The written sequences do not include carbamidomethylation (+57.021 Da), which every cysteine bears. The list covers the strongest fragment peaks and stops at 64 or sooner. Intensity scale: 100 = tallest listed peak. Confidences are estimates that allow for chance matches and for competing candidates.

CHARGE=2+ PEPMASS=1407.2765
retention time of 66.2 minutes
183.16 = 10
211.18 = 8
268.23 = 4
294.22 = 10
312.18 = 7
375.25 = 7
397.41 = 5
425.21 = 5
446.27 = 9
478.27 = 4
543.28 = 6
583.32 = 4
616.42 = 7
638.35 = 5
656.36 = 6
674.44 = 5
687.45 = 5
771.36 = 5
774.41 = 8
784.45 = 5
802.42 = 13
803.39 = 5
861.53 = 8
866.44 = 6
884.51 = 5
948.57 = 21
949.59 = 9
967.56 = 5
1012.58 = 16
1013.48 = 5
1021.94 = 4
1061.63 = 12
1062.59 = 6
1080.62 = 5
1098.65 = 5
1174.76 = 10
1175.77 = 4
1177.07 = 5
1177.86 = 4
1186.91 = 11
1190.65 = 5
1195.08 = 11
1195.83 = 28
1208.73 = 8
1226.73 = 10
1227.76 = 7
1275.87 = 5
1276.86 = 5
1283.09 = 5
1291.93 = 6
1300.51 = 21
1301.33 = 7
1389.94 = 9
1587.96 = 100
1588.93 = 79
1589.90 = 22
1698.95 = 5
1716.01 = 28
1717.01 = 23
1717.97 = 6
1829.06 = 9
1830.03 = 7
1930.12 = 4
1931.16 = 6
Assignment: LTPLPSTSSTLQPTNTLLSSSAGIASLR
Probability: 0.99
Lower-ranked matches: -
Modified residues: none; Theoretical neutral mass: 2812.5182 Da; Explained intensity: 71%; Backbone bonds with an ion: 18 of 27; Organism: Trypanosoma brucei; Residues the ladder does not order: L1-T2, P5-S9, P13-T14, G23-I24, S26-R28
Ion assignments: 1587.96 = y16, 1588.93 = y16+i, 1716.01 = y17, 1717.01 = y17+i, 1300.51 = y26^2, 948.57 = y10, 1061.63 = y11, 1195.08 = y24^2, 294.22 = b3-18, 1174.76 = y12, 1226.73 = b12, 446.27 = y4, 1829.06 = y18, 1389.94 = y14, 949.59 = y10+i, 861.53 = y9, 774.41 = y8, 1208.73 = b12-18, 1227.76 = b12+i, 616.42 = y6, 1830.03 = y18+i, 312.18 = b3, 375.25 = y3, 866.44 = b9-18, 1062.59 = y11+i, 1931.16 = y19+i, 884.51 = b9, 1275.87 = y13, 1276.86 = y13+i, 687.45 = y7, 425.21 = b4, 1080.62 = b11-18, 1098.65 = b11, 1698.95 = y17-17, 397.41 = a4, 967.56 = b10-18, 1930.12 = y19, 1175.77 = y12+i

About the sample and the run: Taxonomy: Trypanosoma brucei. The study asks how the organizer protein RESC14 shapes protein interactions within the RNA editing substrate binding complex in Trypanosoma brucei mitochondria. RESC6 and RESC8 were TurboID-tagged in a RESC14 RNAi background, biotinylated mitochondrial proteins were pulled down with streptavidin, and the parental 29-13 cells served as the negative control. Sample details: strain: procyclic form 29-13; material: mitochondrial extract; extract: streptavidin pulldown of biotinylated proteins; genotype: RESC6-TurboID, RESC14 RNAi. The proteins underwent trypsin digestion. For these measurements the instrument was Orbitrap Fusion Lumos and fragmentation was done by HCD. Fragments were measured at unit resolution, so match them within 0.5 m/z.